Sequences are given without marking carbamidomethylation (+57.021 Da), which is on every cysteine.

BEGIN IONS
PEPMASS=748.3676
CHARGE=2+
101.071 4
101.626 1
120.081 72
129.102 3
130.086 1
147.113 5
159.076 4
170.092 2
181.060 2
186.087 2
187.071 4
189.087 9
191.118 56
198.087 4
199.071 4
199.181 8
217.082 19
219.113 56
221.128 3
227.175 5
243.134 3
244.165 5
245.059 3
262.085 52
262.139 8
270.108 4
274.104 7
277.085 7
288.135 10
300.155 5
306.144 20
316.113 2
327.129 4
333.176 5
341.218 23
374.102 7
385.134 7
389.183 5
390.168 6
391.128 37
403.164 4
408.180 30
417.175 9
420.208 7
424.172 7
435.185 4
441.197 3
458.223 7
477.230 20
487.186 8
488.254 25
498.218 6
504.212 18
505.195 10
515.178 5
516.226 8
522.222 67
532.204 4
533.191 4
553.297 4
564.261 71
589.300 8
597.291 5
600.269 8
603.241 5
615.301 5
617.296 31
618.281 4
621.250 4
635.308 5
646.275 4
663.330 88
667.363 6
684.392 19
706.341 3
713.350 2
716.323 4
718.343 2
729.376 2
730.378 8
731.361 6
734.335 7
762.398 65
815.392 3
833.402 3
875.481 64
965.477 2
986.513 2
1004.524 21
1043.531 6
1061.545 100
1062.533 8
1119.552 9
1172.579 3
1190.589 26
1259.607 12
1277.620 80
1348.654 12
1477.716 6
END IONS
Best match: FASEGELVVSGSADK - 99%
Modifications: none
Formula: C64H102N16O25
Calculated mass: 1494.7202 Da
Bonds covered: 14 of 14
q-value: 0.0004
Observed mass: 1494.721 Da
What each peak is:
y1: 147.11
y2: 262.14
y3: 333.18
y4: 420.21
y5: 477.23
y6: 564.26
y7: 663.33
y8: 762.40
y9: 875.48
y10: 1004.52
y11: 1061.55
y12: 1190.59
y13: 1277.62
y14: 1348.65
b2: 219.11
b3: 306.14
b4: 435.19
b6: 621.25
b7: 734.34
b8: 833.40
y1-H2O: 129.10
y1-NH3: 130.09
y10-H2O: 986.51
y11-H2O: 1043.53
y12-H2O: 1172.58
y13-H2O: 1259.61
b3-H2O: 288.14
b4-H2O: 417.18
b6-H2O: 603.24
b7-H2O: 716.32
b8-H2O: 815.39
a2: 191.12
a7: 706.34
internal-AS: 159.08
internal-EG: 187.07
internal-SE-CO: 189.09
internal-SE-H2O: 199.07
internal-SE: 217.08
internal-EL: 243.13
internal-SEG: 274.10
internal-GEL: 300.16
internal-EGE: 316.11
immonium F: 120.08

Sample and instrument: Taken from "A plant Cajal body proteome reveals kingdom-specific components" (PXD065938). Sample species: Nicotiana benthamiana. Recorded for this sample: material: leaf nuclear fractions and isolated Cajal bodies; extract: fluorescence-activated sorted nuclei and particles, crosslink reversed; method: label-free, Orbitrap Exploris 480, top20 HCD; pooled peak list. Protease used: trypsin. Multiply charged fragments may be listed at their singly charged m/z, since the data were charge-deconvoluted.